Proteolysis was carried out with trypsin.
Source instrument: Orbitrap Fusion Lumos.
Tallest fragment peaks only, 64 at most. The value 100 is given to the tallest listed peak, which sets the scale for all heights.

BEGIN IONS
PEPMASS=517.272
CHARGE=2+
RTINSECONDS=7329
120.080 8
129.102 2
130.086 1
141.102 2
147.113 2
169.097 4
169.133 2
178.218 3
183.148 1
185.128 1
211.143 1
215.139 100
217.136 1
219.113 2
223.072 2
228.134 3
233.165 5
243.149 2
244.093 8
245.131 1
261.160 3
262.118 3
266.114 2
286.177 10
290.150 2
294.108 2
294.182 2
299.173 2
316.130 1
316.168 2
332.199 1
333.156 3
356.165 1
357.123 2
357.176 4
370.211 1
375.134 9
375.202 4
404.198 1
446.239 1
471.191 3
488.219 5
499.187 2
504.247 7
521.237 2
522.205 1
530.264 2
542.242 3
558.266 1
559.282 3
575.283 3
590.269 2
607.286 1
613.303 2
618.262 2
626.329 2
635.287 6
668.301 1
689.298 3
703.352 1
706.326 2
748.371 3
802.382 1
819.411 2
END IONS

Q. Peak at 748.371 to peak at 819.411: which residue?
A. Gap: 71.040 | Match: alanine (A) | Residue mass: 71.037

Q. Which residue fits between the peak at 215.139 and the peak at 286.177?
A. The residue matching the gap of 71.038 is alanine (A), residue mass 71.037.

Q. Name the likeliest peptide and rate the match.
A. {"FLNEMIAPV": 0.99}

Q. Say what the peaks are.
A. y2 at 215.139 | y3 at 286.177 | b2 at 261.160 | b3 at 375.202 | b4 at 504.247 | b5 at 635.287 | b6 at 748.371 | b7 at 819.411 | b2-H2O at 243.149 | b5-NH3 at 618.262 | b7-NH3 at 802.382 | a2 at 233.165 | int. AP-CO at 141.102 | int. AP at 169.097 | int. IA at 185.128 | int. MI-CO at 217.136 | int. LN at 228.134 | int. NE at 244.093 | int. MI at 245.131 | int. MIA at 316.168 | int. NEM-H2O at 357.123 | int. LNE at 357.176 | int. NEM at 375.134 | int. LNEM at 488.219 | Imm-F at 120.080